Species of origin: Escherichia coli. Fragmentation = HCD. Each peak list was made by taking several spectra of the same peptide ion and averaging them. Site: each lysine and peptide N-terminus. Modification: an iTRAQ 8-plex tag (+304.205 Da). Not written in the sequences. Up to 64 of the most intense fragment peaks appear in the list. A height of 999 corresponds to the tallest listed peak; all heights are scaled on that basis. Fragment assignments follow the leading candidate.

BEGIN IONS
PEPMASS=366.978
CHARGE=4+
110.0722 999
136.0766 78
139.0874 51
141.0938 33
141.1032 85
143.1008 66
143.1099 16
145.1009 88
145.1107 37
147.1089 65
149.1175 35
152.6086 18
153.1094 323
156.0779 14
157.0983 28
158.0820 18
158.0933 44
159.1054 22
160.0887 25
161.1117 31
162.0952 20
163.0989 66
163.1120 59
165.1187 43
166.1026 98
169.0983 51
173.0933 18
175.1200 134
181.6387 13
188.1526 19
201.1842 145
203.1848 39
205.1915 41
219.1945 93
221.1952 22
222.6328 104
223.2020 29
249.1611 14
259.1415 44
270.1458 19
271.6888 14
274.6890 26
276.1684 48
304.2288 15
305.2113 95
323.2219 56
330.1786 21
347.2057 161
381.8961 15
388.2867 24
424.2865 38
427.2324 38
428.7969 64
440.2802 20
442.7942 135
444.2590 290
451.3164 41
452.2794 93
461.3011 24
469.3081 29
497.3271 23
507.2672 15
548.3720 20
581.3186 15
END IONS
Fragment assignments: H immonium at 110.0722 | y4 at 444.2590 | y3 at 347.2057 | b2^2+ at 442.7942 | y1 at 175.1200 | y4^2+ at 222.6328 | cleaved tag at 305.2113 | b1 at 452.2794 | AT-28 internal at 145.1009 | PA-28 internal at 141.1032 | PA internal at 169.0983 | y2 at 276.1684 | y2-17 at 259.1415 | y1-17 at 158.0933 | a1 at 424.2865 | y4-17 at 427.2324 | y3-17 at 330.1786 | PAT internal at 270.1458 | AT internal at 173.0933 | y5 at 581.3186
ID: FKHPATR, 99%
Molecular formula: C53[13C]14H109N19[15N]2O15 | Monoisotopic mass: 1463.8822 Da | Bond coverage: 6 of 6 | Protein's organism: Escherichia coli | Order not fixed by the main ion series: none